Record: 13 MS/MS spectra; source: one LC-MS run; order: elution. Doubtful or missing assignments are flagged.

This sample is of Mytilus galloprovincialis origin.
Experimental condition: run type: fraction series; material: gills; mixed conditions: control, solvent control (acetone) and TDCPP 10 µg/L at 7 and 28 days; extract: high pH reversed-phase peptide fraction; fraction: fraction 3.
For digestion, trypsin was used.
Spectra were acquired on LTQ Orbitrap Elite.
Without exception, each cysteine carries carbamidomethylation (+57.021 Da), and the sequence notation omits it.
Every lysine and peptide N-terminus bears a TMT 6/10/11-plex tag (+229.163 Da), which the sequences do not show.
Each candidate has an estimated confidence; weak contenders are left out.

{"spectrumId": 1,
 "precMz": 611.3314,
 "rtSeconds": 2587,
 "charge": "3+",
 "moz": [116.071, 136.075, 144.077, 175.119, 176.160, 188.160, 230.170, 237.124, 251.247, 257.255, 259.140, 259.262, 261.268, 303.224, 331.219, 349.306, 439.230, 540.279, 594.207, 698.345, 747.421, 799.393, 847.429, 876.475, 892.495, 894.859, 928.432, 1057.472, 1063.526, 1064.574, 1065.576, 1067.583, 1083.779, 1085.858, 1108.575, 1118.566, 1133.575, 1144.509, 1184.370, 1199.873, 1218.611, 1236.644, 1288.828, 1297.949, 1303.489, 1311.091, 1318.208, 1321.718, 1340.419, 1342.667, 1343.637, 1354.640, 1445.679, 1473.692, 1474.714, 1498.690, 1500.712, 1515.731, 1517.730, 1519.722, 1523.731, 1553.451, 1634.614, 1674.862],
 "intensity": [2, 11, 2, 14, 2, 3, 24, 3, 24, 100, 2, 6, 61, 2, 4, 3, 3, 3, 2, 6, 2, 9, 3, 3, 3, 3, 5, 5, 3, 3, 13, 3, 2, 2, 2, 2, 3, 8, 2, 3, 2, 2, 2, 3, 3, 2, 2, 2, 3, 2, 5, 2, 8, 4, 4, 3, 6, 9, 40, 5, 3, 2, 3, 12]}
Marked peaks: 175.119 y1 +R, 439.230 y3 +YT, 540.279 y4 +T, 698.345 y6 +GT, 799.393 y7 +T, 928.432 y8 +E, 1057.472 y9 +E, 1144.509 y10 +S, 331.219 b1 +T, 259.140 y2-NH3, 303.224 a1, 136.075 imm. Y, 230.170 intact tag
Potential peptides:
1. TKSEETGTTYTR	confident
Explained intensity: 20%; Residues whose order the peaks leave open: G7-T8, Y10-T11

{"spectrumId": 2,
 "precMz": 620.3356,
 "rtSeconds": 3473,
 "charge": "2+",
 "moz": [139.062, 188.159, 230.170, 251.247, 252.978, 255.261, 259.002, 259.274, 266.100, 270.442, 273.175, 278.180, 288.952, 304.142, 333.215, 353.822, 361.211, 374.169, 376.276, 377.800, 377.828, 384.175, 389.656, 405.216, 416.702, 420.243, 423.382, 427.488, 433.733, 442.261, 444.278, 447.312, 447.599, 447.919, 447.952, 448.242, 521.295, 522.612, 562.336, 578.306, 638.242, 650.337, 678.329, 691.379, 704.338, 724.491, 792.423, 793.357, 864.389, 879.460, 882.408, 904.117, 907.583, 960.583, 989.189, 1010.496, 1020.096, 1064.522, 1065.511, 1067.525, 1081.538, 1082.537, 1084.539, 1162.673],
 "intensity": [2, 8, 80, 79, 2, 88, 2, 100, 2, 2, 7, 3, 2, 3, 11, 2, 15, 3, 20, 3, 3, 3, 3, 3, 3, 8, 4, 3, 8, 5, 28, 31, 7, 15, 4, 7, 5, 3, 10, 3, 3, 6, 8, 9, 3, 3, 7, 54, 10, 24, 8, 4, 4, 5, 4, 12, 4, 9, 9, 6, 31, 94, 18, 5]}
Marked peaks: 376.276 y1 +K, 447.312 y2 +A, 562.336 y3 +D, 691.379 y4 +E, 792.423 y5 +T, 879.460 y6 +S, 361.211 b1 +M, 448.242 b2 +S, 678.329 b4 +TE, 793.357 b5 +D, 864.389 b6 +A, 333.215 a1, 420.243 a2, 521.295 a3, 650.337 a4, 230.170 intact tag
Potential peptides:
1. MSTEDAK	confident
Explained intensity: 33%; Protein: adenylate kinase (MGAL_10B065799, A0A8B6BEU5); Taxon: Mytilus galloprovincialis; Residues whose order the peaks leave open: none

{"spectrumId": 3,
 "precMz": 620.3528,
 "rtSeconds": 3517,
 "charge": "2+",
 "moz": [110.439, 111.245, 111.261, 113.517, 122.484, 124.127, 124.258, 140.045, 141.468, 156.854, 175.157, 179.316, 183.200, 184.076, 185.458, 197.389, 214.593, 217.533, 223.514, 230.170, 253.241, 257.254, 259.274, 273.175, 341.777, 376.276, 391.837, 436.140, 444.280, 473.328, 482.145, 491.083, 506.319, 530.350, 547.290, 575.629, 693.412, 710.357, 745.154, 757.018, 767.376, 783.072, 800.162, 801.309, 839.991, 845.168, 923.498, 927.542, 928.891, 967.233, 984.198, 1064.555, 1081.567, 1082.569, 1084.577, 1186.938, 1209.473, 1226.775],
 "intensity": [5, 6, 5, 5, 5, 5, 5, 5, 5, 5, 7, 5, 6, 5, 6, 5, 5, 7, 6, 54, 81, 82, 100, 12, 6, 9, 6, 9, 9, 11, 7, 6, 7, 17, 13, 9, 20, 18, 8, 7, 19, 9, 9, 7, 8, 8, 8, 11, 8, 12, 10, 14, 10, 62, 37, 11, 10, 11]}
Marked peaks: 376.276 y1 +K, 473.328 y2 +P, 530.350 y3 +G, 693.412 y4 +Y, 923.498 y6 +TE, 547.290 b3 +STE, 710.357 b4 +Y, 767.376 b5 +G, 230.170 intact tag
Potential peptides:
1. STEYGPK	probable
Explained intensity: 20%; Protein: Uncharacterized protein (MGAL_10B064126, A0A8B6FRJ0); Taxon: Mytilus galloprovincialis; Residues whose order the peaks leave open: T2-E3

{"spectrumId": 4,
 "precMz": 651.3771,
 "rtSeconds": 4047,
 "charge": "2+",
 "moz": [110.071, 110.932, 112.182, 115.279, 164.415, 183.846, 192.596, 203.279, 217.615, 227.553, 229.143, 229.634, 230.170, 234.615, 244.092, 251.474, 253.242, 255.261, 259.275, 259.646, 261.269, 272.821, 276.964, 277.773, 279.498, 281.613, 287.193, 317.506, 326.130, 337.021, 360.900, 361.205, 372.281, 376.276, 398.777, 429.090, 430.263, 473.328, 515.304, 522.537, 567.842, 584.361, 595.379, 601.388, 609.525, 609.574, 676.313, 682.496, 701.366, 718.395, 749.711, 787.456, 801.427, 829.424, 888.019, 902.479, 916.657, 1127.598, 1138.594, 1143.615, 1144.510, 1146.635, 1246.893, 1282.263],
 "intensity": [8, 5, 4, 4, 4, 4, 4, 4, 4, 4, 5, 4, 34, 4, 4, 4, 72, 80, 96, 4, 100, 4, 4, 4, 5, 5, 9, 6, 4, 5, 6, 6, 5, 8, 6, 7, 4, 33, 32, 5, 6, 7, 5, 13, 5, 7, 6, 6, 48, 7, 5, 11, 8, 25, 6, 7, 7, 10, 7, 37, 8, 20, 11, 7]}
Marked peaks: 376.276 y1 +K, 473.328 y2 +P, 601.388 y3 +Q, 787.456 y5 +AD, 902.479 y6 +D, 287.193 b1 +G, 515.304 b3 +ID, 701.366 b5 +AD, 829.424 b6 +Q, 584.361 y3-NH3, 372.281 a2, 801.427 a6, 230.170 intact tag
Potential peptides:
1. GIDADQPK	confident
Explained intensity: 27%; Protein: VWFA domain-containing protein (MGAL_10B018349, A0A8B6BZC7); Taxon: Mytilus galloprovincialis; Residues whose order the peaks leave open: A4-D5

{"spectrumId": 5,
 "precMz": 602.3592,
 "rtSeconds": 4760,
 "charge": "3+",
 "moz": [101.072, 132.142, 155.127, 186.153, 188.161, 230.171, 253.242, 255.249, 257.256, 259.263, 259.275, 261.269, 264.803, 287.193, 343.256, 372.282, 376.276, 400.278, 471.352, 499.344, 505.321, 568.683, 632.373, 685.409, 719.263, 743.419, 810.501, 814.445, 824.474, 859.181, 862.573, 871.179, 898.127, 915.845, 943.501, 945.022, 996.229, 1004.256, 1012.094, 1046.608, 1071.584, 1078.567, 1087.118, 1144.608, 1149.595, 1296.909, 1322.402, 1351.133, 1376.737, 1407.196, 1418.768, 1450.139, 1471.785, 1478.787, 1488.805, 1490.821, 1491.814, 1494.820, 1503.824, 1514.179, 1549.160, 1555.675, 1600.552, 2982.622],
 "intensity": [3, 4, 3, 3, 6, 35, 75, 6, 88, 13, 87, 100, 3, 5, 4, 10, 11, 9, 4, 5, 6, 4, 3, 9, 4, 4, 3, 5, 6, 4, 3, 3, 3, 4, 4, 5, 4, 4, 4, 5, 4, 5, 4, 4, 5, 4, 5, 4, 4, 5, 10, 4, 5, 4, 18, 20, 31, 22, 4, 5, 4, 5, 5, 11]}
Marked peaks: 376.276 y1 +K, 505.321 y2 +E, 862.573 y3 +K, 287.193 b1 +G, 400.278 b2 +L, 499.344 b3 +V, 685.409 b5 +AD, 814.445 b6 +E, 943.501 b7 +E, 372.282 a2, 471.352 a3, 230.171 intact tag
Potential peptides:
1. GLVADEEKEK	probable
Explained intensity: 14%; Protein: Splicing factor 3A subunit 1 (MGAL_10B032753, A0A8B6DE93); Taxon: Mytilus galloprovincialis; Residues whose order the peaks leave open: A4-D5

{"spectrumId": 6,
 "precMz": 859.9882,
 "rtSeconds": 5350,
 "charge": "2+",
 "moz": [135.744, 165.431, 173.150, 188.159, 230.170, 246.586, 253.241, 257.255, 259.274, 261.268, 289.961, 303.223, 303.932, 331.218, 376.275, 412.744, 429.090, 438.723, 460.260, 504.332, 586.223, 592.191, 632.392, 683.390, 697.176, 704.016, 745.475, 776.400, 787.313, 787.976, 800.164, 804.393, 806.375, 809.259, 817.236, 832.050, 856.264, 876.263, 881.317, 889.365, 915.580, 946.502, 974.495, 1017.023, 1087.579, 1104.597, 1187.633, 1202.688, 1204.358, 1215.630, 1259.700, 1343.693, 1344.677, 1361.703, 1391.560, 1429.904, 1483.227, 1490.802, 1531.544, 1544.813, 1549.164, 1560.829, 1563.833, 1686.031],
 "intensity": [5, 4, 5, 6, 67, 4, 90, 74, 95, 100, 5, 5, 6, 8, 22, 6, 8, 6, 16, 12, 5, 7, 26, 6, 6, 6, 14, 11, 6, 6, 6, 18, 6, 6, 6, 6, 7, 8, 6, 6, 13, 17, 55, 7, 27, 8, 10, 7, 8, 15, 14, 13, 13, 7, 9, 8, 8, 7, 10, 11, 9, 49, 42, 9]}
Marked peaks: 376.275 y1 +K, 504.332 y2 +Q, 632.392 y3 +Q, 745.475 y4 +I, 915.580 y6 +GI, 1202.688 y9 +GTE, 1259.700 y10 +G, 331.218 b1 +T, 460.260 b2 +E, 804.393 b6, 974.495 b8 +GI, 1087.579 b9 +I, 1215.630 b10 +Q, 1343.693 b11 +Q, 303.223 a1, 776.400 a6, 946.502 a8, 230.170 intact tag
Potential peptides:
1. TEGGTEGIIQQK	confident
Explained intensity: 33%; Protein: SCO-spondin (MGAL_10B040589, A0A8B6DPQ0); Taxon: Mytilus galloprovincialis; Residues whose order the peaks leave open: G4-E6, G7-I8

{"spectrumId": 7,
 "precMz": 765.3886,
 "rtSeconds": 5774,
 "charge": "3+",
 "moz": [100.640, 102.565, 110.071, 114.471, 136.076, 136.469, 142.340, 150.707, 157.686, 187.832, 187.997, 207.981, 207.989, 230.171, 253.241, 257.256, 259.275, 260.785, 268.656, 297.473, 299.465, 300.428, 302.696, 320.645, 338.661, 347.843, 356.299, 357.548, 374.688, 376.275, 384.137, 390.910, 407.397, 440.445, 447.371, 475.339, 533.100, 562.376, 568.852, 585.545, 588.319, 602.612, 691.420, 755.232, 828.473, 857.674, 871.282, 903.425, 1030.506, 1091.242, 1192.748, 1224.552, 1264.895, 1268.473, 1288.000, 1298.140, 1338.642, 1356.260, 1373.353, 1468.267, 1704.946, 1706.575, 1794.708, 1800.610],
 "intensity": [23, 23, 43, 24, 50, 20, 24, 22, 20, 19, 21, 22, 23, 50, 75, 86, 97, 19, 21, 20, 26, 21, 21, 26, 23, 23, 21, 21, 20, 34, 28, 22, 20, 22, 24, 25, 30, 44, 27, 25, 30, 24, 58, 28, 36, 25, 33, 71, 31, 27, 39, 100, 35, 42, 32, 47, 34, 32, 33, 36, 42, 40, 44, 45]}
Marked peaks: 376.275 y1 +K, 475.339 y2 +V, 562.376 y3 +S, 691.420 y4 +E, 828.473 y5 +H, 588.319 b3 +EQT, 903.425 b6 +EGE, 1224.552 b9 +YSA, 110.071 imm. H, 136.076 imm. Y, 230.171 intact tag
Potential peptides:
1. EQTEGEYSALEHESVK	confident
Explained intensity: 25%; Protein: Isocitrate dehydrogenase [NAD] subunit, mitochondrial (MGAL_10B030335, A0A8B6BIP2); Taxon: Mytilus galloprovincialis; Residues whose order the peaks leave open: E1-T3, E4-E6, Y7-A9, L10-E11

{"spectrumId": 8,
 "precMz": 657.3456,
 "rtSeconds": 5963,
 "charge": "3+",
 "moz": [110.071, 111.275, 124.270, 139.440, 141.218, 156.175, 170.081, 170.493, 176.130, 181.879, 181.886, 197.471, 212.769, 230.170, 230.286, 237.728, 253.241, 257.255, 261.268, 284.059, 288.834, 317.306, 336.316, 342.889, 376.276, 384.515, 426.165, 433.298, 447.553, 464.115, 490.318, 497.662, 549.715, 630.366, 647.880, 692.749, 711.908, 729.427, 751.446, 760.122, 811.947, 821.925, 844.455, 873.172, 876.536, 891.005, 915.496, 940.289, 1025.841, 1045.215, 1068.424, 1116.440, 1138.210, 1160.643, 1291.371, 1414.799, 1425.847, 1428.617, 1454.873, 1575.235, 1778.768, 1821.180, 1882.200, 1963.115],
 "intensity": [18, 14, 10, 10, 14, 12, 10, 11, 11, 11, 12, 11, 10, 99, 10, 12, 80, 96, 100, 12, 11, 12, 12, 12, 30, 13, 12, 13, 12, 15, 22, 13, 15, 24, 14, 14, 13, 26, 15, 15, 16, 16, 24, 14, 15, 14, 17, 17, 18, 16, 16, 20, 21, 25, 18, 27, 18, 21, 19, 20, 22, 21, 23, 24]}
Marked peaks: 376.276 y1 +K, 433.298 y2 +G, 490.318 y3 +G, 630.366 b4, 729.427 b5 +V, 844.455 b6 +D, 230.170 intact tag
Potential peptides:
1. ASELVDSGNNTYGGK	probable
Explained intensity: 18%; Protein: Sterol carrier protein 2 (MGAL_10B089767, A0A8B6FV39); Taxon: Mytilus galloprovincialis; Residues whose order the peaks leave open: A1-L4, S7-Y12

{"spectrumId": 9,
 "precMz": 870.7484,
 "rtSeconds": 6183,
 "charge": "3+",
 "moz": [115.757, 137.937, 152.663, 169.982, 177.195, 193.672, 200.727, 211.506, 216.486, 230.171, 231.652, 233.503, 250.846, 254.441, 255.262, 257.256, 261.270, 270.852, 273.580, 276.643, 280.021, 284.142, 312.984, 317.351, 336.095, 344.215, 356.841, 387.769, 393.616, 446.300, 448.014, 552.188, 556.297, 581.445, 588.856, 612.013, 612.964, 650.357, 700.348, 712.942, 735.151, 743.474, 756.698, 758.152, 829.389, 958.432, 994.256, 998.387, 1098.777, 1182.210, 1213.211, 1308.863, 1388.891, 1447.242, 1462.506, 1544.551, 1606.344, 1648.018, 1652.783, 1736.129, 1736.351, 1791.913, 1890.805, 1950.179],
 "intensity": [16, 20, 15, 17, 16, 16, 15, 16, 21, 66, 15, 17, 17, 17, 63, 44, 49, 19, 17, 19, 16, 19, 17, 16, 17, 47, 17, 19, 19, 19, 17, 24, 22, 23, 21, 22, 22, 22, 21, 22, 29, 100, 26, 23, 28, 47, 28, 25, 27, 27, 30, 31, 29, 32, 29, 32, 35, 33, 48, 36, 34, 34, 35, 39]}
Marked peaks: 743.474 y4, 344.215 b1 +N, 556.297 b3 +PD, 700.348 b5 +GS, 829.389 b6 +E, 958.432 b7 +E, 230.171 intact tag
Potential peptides:
1. NPDGSEEPWCYTSDPNKR	probable
Explained intensity: 19%; Protein: Plasminogen (MGAL_10B026320, A0A8B6E894); Taxon: Mytilus galloprovincialis; Residues whose order the peaks leave open: P2-D3, G4-S5, P8-D14, P15-R18

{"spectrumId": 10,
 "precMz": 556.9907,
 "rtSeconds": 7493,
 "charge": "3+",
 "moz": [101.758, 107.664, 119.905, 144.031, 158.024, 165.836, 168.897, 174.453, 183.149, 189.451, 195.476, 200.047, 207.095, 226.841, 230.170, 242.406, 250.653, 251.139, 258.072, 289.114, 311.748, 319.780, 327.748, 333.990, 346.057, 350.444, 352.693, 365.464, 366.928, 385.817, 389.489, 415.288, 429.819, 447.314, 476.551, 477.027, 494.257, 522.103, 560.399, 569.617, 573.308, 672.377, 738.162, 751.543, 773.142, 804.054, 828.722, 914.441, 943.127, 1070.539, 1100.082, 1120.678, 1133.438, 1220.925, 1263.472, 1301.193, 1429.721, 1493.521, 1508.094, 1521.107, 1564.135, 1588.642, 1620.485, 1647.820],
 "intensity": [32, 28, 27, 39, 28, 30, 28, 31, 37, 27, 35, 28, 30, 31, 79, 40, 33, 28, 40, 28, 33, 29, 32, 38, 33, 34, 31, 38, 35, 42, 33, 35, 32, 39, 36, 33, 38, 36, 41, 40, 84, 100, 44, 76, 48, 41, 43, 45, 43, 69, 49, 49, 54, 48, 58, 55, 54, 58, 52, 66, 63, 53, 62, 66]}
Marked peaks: 447.314 y2 +AK, 560.399 y3 +I, 573.308 b3 +DVE, 672.377 b4 +V, 230.170 intact tag
Potential peptides:
1. DVEVPENPIAK	probable
Explained intensity: 12%; Protein: Uncharacterized protein (MGAL_10B075153, A0A8B6F817); Taxon: Mytilus galloprovincialis; Residues whose order the peaks leave open: D1-E3, P5-P8, A10-K11

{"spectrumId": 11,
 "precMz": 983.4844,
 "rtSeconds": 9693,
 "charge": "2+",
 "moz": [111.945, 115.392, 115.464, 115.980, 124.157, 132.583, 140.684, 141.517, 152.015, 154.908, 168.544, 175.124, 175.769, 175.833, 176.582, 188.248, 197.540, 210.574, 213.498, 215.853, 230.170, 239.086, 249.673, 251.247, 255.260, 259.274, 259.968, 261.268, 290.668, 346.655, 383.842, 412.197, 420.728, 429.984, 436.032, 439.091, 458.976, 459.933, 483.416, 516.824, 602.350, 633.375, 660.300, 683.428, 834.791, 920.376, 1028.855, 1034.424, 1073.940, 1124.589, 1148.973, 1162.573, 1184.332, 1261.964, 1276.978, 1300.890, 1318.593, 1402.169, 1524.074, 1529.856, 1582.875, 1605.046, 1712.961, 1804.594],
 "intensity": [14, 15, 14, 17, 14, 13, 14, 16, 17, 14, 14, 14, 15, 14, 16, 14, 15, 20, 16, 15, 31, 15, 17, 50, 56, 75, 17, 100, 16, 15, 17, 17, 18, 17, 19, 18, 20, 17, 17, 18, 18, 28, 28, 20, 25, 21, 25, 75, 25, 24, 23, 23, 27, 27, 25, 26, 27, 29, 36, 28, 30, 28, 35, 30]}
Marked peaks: 633.375 y3 +QEK, 660.300 b4, 920.376 b6 +ME, 1034.424 b7 +N, 230.170 intact tag
Potential peptides:
1. DADEMENWLQEK	probable
Explained intensity: 12%; Protein: Spectrin alpha (MGAL_10B045158, A0A8B6D810); Taxon: Mytilus galloprovincialis; Residues whose order the peaks leave open: D1-E4, M5-E6, W8-L9, Q10-K12

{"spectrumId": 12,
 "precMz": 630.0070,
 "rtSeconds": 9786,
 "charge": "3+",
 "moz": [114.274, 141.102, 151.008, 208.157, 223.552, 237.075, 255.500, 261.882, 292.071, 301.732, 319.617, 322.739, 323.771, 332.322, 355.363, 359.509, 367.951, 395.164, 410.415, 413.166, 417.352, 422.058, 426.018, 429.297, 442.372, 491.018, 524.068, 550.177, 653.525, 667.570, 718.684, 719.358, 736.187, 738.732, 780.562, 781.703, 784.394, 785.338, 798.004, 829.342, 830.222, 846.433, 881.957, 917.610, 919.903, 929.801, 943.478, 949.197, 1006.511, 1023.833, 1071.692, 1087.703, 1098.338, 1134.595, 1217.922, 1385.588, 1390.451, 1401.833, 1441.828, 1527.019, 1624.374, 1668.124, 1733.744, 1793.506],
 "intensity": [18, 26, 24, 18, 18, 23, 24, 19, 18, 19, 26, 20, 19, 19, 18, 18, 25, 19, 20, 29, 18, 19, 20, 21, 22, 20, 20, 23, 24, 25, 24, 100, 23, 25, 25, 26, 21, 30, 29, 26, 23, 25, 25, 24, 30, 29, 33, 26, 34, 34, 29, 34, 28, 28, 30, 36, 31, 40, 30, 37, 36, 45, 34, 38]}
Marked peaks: 846.433 y8, 943.478 y9 +P, 719.358 b4
Potential peptides:
1. TCIDLLPADEVSLGR	unlikely
2. TCLDLLPADEVSLGR	unlikely
Leucine and isoleucine cannot be told apart here.

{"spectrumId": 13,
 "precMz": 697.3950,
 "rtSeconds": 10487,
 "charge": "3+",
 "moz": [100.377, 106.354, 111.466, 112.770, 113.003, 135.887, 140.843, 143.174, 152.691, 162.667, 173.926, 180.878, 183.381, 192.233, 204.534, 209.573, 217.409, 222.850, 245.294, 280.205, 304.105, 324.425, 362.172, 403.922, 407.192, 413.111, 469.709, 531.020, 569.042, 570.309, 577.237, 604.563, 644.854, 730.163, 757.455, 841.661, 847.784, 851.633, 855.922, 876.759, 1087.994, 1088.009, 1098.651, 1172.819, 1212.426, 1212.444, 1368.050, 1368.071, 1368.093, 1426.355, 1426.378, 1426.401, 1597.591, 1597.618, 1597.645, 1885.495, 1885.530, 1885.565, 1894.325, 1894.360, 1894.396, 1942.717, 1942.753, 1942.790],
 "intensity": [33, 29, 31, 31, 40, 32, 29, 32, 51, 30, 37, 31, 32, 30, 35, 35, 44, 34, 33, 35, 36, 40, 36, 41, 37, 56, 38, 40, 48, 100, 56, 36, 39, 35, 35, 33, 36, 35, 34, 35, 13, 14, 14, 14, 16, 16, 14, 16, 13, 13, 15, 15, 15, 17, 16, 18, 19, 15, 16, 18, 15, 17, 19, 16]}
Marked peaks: 757.455 y7, 1098.651 y10 +EVI, 570.309 b3 +EPN
Potential peptides:
1. EPNPPIDEVITTGIIPR	possible